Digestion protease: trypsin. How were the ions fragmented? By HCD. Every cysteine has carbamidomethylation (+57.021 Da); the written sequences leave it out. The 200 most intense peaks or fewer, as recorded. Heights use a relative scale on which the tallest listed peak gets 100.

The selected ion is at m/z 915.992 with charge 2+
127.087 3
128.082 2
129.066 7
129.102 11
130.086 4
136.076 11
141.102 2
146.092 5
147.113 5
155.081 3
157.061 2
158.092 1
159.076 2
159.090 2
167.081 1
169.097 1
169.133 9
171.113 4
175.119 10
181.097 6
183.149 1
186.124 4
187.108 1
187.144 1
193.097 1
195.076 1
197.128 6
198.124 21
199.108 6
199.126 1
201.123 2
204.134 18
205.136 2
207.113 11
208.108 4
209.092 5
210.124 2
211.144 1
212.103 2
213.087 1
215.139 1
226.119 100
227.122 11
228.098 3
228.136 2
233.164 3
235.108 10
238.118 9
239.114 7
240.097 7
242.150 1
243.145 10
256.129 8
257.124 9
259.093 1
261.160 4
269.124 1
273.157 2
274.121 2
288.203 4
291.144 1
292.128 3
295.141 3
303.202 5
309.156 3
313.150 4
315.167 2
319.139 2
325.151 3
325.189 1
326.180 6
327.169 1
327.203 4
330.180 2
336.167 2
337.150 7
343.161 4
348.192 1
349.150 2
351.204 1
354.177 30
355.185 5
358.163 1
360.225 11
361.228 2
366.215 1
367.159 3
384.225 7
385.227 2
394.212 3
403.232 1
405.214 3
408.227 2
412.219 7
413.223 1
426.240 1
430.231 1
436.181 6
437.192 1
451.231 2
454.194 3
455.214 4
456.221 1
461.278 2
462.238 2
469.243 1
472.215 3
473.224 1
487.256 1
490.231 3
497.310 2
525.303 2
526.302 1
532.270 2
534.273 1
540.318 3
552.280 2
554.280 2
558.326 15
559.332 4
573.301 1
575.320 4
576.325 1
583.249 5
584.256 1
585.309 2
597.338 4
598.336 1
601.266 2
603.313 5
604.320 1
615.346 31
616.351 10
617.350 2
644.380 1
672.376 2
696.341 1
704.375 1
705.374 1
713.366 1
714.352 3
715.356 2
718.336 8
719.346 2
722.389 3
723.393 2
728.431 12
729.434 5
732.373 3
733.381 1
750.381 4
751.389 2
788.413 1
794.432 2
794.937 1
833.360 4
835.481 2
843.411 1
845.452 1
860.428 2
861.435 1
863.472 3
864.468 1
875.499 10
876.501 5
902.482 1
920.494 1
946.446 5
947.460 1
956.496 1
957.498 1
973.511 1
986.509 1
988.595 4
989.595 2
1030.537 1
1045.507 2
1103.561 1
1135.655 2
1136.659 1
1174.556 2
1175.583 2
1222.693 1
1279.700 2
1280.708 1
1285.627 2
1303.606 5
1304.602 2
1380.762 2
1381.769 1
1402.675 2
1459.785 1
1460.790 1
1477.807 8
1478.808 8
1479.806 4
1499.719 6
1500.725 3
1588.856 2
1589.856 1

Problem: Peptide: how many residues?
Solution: The peptide has 18 residues.

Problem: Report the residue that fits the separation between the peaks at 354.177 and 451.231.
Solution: Taking the difference yields 97.054, in agreement with proline (P), residue mass 97.053.

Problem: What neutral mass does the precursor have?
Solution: Take the m/z, subtract 1.00728, multiply what remains by 2, and you get 1829.969 Da.

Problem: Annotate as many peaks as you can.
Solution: y(1) +K 147.113 | y(2) +G 204.134 | y(3) +V 303.202 | y(4) +G 360.225 | y(6) +PT 558.326 | y(7) +G 615.346 | y(8) +L 728.431 | y(9) +F 875.499 | y(11) +FL 1135.655 | y(12) +S 1222.693 | y(13) +G 1279.700 | y(14) +T 1380.762 | y(15) +P 1477.807 | b(2) +PQ 226.119 | b(3) +Q 354.177 | b(4) +P 451.231 | b(5) +T 552.280 | b(10) 1103.561 | y(1)-H2O 129.102 | y(1)-NH3 130.086 | y(2)-H2O 186.124 | y(2)-NH3 187.108 | y(6)-H2O 540.318 | y(7)-H2O 597.338 | y(15)-H2O 1459.785 | y(16)-H2O++ 794.432 | b(2)-H2O 208.108 | b(2)-NH3 209.092 | b(3)-H2O 336.167 | b(3)-NH3 337.150 | b(5)-H2O 534.273 | a(2) 198.124 | a(3) 326.180 | internal GP-CO 127.087 | internal GP 155.081 | internal TG 159.076 | internal LG 171.113 | internal PT-H2O 181.097 | internal PT 199.108 | internal SF-CO 207.113 | internal FL-CO 233.164 | internal SF 235.108 | internal PTG-H2O 238.118 | internal PTG 256.129 | internal QQ 257.124 | internal FL 261.160 | internal GSF-H2O 274.121 | internal GSF 292.128 | internal QPT-H2O 309.156 | internal GPTG 313.150 | internal TGVG 315.167 | internal QPT 327.169 | internal SFL-H2O 330.180 | internal PTGS 343.161 | internal SFL 348.192 | internal GSFL 405.214 | internal FLF 408.227 | internal PTGVG 412.219 | internal PTGSF 490.231 | internal PTGSFL 603.313 | a(2) 13C 199.126 | y(2) 13C 205.136 | b(2) 13C 227.122 | y(4) 13C 361.228 | internal PTGVG 13C 413.223 | y(6) 13C 559.332 | y(7)-H2O 13C 598.336 | internal PTGSFL 13C 604.320 | y(7) 13C 616.351 | y(7) 13C2 617.350 | y(8) 13C 729.434 | y(16)-H2O++ 13C 794.937 | y(9) 13C 876.501 | y(11) 13C 1136.659 | y(13) 13C 1280.708 | y(14) 13C 1381.769 | y(15)-H2O 13C 1460.790 | y(15) 13C 1478.808 | y(15) 13C2 1479.806

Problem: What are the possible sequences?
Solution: PQQPTGSFLFLGPTGVGK (99%)